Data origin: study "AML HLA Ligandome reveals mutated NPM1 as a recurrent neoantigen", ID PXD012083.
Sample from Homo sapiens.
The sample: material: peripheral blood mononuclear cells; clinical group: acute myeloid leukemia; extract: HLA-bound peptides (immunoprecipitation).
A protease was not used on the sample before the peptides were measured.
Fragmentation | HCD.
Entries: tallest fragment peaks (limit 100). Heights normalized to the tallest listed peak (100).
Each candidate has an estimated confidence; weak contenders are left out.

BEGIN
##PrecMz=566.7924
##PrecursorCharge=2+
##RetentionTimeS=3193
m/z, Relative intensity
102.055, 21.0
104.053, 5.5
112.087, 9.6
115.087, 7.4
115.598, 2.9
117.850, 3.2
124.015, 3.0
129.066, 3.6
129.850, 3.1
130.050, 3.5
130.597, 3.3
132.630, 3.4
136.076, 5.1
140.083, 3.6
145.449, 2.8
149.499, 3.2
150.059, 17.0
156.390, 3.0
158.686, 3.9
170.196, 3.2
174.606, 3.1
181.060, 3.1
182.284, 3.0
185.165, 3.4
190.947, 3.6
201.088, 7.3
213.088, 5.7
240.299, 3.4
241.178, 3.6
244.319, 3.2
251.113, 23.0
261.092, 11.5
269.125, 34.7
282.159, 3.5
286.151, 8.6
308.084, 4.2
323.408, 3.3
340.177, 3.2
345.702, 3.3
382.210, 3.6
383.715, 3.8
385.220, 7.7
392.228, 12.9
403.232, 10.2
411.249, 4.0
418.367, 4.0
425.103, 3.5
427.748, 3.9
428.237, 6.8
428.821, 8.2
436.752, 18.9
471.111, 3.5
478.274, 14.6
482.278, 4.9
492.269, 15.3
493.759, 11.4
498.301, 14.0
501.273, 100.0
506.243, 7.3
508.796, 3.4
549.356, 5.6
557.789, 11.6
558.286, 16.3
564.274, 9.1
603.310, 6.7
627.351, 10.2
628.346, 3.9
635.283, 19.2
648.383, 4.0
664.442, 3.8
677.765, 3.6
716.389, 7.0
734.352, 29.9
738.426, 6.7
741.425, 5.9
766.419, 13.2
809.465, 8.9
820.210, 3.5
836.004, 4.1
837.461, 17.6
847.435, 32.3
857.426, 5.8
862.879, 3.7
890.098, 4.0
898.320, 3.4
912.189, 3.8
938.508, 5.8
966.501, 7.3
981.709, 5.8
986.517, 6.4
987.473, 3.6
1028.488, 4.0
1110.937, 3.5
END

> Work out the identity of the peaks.
m/z 102.055: a1
m/z 104.053: imm M
m/z 112.087: imm R-NH3
m/z 150.059: y1
m/z 201.088: internal AE
m/z 261.092: y2-H2O
m/z 269.125: b2-NH3
m/z 286.151: b2
m/z 382.210: b3-NH3
m/z 383.715: b6-NH3 2+
m/z 385.220: internal VER
m/z 392.228: b6 2+
m/z 427.748: b7 2+
m/z 492.269: b8 2+
m/z 493.759: y8-NH3 2+
m/z 498.301: b4
m/z 506.243: y4
m/z 557.789: prec-H2O 2+
m/z 558.286: prec-NH3 2+
m/z 627.351: b5
m/z 635.283: y5
m/z 734.352: y6
m/z 766.419: b6-NH3
m/z 837.461: b7-NH3
m/z 847.435: y7
m/z 966.501: b8-NH3
m/z 986.517: y8-NH3

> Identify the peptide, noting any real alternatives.
ERIVERAEM
Posterior probability: 99%

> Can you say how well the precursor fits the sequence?
The calculated m/z is 566.7926, so the error is -0.3 ppm.

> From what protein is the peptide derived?
SWI/SNF-related matrix-associated actin-dependent regulator of chromatin subfamily A member 5 (SMARCA5, O60264), residues 615 to 623.

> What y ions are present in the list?
y1, y4, y5, y6 and y7.